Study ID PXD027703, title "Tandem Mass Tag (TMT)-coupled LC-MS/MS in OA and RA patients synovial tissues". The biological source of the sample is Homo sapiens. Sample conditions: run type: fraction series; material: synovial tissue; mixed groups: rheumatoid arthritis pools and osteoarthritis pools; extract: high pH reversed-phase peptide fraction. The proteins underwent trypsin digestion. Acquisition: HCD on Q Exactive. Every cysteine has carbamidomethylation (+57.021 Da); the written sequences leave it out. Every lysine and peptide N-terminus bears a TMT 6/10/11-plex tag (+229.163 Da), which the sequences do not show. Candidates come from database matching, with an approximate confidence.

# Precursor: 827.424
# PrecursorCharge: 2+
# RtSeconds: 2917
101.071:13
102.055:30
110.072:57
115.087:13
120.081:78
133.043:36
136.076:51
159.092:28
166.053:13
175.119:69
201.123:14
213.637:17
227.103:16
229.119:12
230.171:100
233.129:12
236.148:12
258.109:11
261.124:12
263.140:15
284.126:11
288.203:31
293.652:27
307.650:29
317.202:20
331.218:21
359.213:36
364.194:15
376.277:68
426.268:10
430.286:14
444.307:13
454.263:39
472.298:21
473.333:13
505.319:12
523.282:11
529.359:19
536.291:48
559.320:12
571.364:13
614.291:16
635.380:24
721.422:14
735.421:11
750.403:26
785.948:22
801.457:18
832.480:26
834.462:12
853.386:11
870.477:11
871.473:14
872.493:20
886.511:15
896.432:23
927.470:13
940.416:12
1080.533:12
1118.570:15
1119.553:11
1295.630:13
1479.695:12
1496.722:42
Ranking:
1) EISIEAMDFVDR | confident
Modified residues: only the fixed ones | Chemical formula: C69[13C]4H117N16[15N]O24S | Theoretical neutral mass: 1652.8283 Da | Bond coverage: 6 of 11 | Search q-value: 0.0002 | Protein: Titin (TTN, Q8WZ42) | Protein positions: 32400-32411 | Precursor neutral mass: 1652.833 Da
Matched peaks: 102.055 = Imm-E, 120.081 = Imm-F, 175.119 = y1, 230.171 = intact tag, 331.218 = a1, 359.213 = b1, 444.307 = a2, 472.298 = b2, 801.457 = b5, 853.386 = y7, 872.493 = b6, 1118.570 = b8, 1295.630 = y11